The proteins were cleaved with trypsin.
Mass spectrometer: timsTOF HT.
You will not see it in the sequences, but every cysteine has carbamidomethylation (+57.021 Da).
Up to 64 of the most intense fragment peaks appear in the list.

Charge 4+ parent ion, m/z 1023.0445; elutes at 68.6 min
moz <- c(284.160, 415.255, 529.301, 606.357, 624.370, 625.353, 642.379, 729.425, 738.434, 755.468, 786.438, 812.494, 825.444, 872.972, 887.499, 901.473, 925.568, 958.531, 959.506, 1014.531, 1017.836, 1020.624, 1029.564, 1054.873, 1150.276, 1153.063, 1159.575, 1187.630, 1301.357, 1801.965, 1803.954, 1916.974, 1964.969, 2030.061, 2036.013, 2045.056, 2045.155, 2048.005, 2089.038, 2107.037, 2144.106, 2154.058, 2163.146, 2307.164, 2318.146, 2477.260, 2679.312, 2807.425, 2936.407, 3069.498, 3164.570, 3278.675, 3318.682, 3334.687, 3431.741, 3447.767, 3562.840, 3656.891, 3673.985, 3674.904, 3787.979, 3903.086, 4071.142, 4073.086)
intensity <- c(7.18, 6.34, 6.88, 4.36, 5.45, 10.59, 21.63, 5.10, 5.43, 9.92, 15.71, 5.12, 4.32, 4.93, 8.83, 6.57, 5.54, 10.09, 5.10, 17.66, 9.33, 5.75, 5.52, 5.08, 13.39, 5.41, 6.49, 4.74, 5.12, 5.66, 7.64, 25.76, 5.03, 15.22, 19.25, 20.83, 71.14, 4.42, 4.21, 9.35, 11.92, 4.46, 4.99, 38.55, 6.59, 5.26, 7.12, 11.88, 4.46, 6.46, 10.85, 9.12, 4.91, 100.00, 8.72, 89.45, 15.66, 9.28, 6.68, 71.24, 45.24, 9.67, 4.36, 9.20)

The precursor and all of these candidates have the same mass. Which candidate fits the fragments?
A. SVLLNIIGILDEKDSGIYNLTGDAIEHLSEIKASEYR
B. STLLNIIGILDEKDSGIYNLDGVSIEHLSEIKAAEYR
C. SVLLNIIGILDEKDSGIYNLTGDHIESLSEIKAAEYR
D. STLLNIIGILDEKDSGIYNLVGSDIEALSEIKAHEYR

The answer is B. b and y ions that find a matching peak: 3 for A, 24 for B, 4 for C and 21 for D.

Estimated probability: 0.99
Assigned peaks: y7 3+ at 284.160, y15 2+ at 872.972, y16 at 1801.965, y16 2+ at 901.473, y17 at 1916.974, y18 at 2030.061, y19 at 2144.106, y20 at 2307.164, y22 at 2477.260, y24 at 2679.312, y25 at 2807.425, y27 3+ at 1017.836, y28 at 3164.570, y30 at 3334.687, y31 at 3447.767, y32 3+ at 1187.630, y33 at 3674.904, y34 at 3787.979, b4 at 415.255, b5 at 529.301, b6 at 642.379, b7 at 755.468, b8 at 812.494, b9 at 925.568, y33-H2O at 3656.891, b6-H2O at 624.370, b6-NH3 at 625.353, b7-NH3 at 738.434